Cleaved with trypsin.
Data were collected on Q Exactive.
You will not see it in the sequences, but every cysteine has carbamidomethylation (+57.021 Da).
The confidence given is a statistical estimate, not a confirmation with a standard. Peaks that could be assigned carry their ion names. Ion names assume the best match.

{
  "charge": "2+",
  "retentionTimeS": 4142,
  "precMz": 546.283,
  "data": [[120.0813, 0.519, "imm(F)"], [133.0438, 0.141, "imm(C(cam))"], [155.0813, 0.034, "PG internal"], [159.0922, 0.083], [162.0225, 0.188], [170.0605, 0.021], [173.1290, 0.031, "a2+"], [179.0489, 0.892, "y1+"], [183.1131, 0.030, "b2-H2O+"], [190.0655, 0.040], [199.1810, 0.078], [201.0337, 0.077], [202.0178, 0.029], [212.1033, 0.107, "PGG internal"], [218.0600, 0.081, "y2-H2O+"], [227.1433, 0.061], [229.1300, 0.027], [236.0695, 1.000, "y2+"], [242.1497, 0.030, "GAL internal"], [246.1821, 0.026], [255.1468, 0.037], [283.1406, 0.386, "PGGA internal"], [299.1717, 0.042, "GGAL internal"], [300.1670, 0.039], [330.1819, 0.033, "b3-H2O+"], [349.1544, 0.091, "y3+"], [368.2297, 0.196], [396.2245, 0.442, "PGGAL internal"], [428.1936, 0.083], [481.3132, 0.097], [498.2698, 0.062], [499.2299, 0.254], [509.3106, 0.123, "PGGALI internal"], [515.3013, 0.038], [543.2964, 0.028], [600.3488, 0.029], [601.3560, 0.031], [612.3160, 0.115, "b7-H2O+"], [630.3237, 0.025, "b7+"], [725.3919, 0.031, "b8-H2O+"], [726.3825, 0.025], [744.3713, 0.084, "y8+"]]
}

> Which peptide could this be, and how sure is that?
LSFPGGALIGC (almost certain)

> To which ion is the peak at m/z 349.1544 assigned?
What appears at m/z 349.1544 is y3+, namely the last 3 residues (IGC), charge 1+.